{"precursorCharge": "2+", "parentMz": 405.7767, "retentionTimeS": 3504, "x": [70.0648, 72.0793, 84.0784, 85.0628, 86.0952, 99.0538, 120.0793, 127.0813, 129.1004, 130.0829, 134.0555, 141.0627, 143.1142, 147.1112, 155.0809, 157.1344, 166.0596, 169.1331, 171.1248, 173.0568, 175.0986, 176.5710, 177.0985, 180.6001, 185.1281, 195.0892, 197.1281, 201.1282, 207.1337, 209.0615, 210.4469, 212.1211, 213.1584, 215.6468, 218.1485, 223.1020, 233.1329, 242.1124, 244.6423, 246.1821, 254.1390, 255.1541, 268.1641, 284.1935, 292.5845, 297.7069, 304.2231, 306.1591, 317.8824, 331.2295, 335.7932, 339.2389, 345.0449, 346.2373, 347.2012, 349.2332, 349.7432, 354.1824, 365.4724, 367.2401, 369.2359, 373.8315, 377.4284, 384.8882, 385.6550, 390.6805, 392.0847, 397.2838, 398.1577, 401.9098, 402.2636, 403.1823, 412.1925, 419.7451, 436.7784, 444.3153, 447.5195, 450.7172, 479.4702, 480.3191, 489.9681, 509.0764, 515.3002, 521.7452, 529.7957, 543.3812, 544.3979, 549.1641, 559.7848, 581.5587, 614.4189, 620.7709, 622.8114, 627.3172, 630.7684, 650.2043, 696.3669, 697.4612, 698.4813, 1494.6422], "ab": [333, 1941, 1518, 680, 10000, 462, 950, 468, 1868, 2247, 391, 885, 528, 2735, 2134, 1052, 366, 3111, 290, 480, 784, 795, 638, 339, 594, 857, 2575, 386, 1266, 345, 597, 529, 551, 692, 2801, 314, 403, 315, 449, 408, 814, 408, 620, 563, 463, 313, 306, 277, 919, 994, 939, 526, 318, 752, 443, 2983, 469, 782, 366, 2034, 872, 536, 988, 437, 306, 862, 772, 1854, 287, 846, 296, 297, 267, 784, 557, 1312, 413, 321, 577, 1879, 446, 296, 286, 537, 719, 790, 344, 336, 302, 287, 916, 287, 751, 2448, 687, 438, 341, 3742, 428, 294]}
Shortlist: no confident match
Observed mass: 809.539 Da

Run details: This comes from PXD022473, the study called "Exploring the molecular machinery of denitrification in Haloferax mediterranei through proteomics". The sample was sourced from Haloferax mediterranei ATCC 33500. Sample details: strain: R-4 (ATCC 33500); material: membrane fraction (detergent micelles); genotype: wild type; treatment: anaerobic with 50 mM nitrate (denitrifying); time: 6 days anaerobic incubation; medium: 20% salt water with 0.5% yeast extract; extract: Triton X-100 solubilised membrane proteins; method: reversed-phase peptide LC, positive ESI QTOF, Auto MS/MS. The sample was digested using trypsin. The method of fragmentation was CID.